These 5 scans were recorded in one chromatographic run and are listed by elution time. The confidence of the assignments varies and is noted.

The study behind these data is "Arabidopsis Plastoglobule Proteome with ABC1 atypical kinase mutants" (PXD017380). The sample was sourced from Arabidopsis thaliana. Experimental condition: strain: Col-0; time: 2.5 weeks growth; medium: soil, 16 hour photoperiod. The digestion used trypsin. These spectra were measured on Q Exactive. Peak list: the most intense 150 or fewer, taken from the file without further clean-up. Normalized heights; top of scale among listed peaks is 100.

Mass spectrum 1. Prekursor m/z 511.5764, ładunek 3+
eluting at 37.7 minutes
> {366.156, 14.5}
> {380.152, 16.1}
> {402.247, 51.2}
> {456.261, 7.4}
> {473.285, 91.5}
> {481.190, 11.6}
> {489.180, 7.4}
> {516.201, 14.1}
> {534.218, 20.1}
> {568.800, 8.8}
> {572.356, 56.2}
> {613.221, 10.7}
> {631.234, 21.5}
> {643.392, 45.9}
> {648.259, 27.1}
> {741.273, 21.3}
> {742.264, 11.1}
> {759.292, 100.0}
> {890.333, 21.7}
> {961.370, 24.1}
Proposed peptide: SYLENQMAVALGGR plus an aluminium ion in place of three protons (+23.958 Da), site not determined (40%)
Ion assignments:
402.247 y4
456.261 y5-NH3
473.285 y5
572.356 y6
613.221 b5-H2O
631.234 b5
643.392 y7
742.264 b6-NH3
759.292 b6
890.333 b7
961.370 b8

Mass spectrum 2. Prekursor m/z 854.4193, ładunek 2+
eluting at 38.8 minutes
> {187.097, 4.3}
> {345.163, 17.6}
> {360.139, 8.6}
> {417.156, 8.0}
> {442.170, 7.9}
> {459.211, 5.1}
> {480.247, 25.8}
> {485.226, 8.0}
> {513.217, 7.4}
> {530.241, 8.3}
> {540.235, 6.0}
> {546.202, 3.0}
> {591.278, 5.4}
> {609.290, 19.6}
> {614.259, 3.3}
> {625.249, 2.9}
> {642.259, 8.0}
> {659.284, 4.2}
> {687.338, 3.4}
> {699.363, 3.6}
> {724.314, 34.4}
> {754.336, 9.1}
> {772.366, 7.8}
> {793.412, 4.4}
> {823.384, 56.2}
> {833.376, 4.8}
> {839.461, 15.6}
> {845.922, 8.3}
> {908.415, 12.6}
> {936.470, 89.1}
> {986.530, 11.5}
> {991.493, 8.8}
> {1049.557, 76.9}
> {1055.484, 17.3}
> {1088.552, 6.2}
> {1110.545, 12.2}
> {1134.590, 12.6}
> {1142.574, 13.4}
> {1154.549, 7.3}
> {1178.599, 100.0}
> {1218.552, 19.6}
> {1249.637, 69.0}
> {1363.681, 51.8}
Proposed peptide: LGC(+71.04)NAELIVDEFGEK (70%)
Ion assignments:
345.163 b3
417.156 GC(+71.04)NA internal
480.247 y4
513.217 b5-NH3
530.241 b5
591.278 y5-H2O
609.290 y5
642.259 b6-NH3
659.284 b6
724.314 y6
772.366 b7
823.384 y7
936.470 y8
1049.557 y9
1178.599 y10
1249.637 y11
1363.681 y12

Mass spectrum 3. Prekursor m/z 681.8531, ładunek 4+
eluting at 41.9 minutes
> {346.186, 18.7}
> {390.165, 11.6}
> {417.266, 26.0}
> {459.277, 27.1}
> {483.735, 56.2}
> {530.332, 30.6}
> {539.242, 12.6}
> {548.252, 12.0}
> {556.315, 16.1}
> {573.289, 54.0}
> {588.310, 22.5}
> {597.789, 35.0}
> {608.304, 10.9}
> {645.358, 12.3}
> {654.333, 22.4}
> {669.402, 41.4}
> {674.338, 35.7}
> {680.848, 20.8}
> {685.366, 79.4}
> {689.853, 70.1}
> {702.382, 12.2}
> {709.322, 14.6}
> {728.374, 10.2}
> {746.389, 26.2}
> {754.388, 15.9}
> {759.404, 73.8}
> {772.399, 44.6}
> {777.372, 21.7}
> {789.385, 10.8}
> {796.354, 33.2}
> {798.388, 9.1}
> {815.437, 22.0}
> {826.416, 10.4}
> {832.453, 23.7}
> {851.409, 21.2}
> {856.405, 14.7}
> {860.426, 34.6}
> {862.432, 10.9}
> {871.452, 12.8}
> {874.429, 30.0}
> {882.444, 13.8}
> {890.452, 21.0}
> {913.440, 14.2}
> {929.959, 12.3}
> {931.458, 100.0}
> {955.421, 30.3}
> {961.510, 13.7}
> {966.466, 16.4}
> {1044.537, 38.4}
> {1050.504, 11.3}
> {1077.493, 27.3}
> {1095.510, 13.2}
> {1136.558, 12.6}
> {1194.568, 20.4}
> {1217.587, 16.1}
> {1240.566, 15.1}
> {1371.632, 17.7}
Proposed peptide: unassigned

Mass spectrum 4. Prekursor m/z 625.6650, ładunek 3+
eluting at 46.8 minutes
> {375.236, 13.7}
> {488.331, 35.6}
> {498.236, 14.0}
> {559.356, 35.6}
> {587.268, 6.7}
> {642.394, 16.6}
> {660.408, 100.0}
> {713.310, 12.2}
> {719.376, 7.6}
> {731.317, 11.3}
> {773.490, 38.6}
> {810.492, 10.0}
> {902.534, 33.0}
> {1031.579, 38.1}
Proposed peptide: ESVAESGALEEITALLSR (90%)
Ion assignments:
375.236 y3
559.356 y5
642.394 y6-H2O
660.408 y6
713.310 b8-H2O
731.317 b8
773.490 y7
902.534 y8
1031.579 y9

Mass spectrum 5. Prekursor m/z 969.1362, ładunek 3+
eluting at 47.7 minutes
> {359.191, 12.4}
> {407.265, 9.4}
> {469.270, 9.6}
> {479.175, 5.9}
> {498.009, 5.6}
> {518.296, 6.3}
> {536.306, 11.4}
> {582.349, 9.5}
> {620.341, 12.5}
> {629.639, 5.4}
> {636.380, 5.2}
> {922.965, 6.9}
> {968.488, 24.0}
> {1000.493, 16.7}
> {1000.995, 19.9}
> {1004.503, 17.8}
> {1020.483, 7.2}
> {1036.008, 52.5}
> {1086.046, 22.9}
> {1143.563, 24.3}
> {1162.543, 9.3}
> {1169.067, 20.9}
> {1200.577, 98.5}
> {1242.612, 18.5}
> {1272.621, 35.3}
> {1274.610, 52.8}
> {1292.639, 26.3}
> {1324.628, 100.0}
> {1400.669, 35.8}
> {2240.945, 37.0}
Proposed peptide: TGVTFDDVAGVDEAKQDFM(+15.99)EVVEFLK (90%)
Ion assignments:
359.191 b4
407.265 y3
479.175 TFDD internal
518.296 y4-H2O
536.306 y4
968.488 y17-CH4SO++
1000.493 y17++
1000.995 y17++ isotope
1036.008 y18++
1200.577 y21++
1272.621 y10
1324.628 y23++
1400.669 y11